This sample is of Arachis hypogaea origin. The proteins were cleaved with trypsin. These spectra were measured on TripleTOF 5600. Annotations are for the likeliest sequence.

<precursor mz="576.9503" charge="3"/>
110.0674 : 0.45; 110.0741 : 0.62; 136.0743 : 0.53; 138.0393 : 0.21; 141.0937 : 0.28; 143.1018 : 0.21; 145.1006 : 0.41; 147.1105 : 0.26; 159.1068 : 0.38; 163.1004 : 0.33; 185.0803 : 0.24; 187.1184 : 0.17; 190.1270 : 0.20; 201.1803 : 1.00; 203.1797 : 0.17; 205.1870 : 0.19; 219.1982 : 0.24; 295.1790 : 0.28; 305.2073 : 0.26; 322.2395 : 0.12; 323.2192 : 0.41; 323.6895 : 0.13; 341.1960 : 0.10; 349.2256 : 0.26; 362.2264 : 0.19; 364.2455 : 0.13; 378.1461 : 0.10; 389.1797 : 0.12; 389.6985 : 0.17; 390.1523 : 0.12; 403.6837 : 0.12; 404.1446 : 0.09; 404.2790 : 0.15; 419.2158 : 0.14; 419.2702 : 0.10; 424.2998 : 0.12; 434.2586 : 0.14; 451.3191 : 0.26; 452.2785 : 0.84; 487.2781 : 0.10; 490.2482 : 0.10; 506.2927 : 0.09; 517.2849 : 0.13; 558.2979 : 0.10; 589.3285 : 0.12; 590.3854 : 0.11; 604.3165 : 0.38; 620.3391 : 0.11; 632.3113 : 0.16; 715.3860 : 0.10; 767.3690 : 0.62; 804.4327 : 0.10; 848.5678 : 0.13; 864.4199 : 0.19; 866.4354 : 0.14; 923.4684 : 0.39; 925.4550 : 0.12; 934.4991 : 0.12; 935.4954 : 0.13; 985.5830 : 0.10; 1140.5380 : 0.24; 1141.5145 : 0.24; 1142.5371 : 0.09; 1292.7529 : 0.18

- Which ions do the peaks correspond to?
  - 110.07: immonium H
- 136.07: immonium Y
- 295.18: b2(2+)
- 323.69: b3(2+)
- 452.28: b1
- 517.28: y4
- 589.33: b2
- 604.32: y5
- 767.37: y6
- 866.44: y7
- 923.47: y8
- 1140.54: y10

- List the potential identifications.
  * [iTRAQ8plex]-FHGC[Carbamidomethyl]GVYSVNER | 99%

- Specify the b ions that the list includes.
  b1, b2 and b3.

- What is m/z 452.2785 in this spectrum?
  At m/z 452.2785: b1, corresponding to the first residue (F), charge 1+.

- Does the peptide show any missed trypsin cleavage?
  The peptide contains none.

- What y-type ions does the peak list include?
  y4, y5, y6, y7, y8 and y10.